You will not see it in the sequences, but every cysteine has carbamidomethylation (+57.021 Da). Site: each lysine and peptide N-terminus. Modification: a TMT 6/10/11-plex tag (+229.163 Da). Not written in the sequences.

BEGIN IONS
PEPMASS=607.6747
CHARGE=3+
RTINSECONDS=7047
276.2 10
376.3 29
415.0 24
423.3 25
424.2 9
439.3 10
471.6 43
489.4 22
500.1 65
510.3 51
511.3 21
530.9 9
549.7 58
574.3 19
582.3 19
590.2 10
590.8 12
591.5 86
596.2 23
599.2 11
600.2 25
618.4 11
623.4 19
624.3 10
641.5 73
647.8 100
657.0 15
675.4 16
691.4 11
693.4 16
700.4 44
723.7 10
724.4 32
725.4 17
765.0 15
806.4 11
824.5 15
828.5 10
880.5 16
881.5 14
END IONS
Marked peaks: 276.2 = y(2) +TR, 423.3 = y(3) +M[Oxidation], 510.3 = y(4) +S, 623.4 = y(5) +L, 724.4 = y(6) +T, 880.5 = y(8) +GV, 828.5 = b(5), 500.1 = b(7)(2+) +LG, 549.7 = b(8)(2+) +V, 600.2 = b(9)(2+) +T, 806.4 = y(7)-NH3, 700.4 = b(4) or b(11)(2+), 424.2 = y(3)+i, 511.3 = y(4)+i, 624.3 = y(5)+i, 725.4 = y(6)+i
Shortlist:
* TQLQQLGVTLSM[Oxidation]TR - confident, 99%
Modifications: oxidation on M12
Elemental formula: C74[13C]4H138N21[15N]O25S
Explained intensity: 41%
Cleavages seen: 8 of 13
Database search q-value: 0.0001
Taxon: Homo sapiens
Neutral mass: 1820.002 Da
Order not shown by the fragments: T1-Q5, T13-R14

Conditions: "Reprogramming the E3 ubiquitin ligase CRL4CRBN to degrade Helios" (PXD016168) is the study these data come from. Material from Homo sapiens was analysed. The sample: run type: fraction series; strain: Jurkat; material: cells; health: T-cell acute lymphoblastic leukemia cell line; time: 4 hours; tmt channels: vehicle (DMSO) x3, ALV1 1 µM, ALV2 1 µM; fraction: 11. Enzymatic digestion was performed using trypsin. Which instrument and fragmentation? Orbitrap Fusion Lumos and CID. The fragment scans are low resolution (about ±0.5 m/z).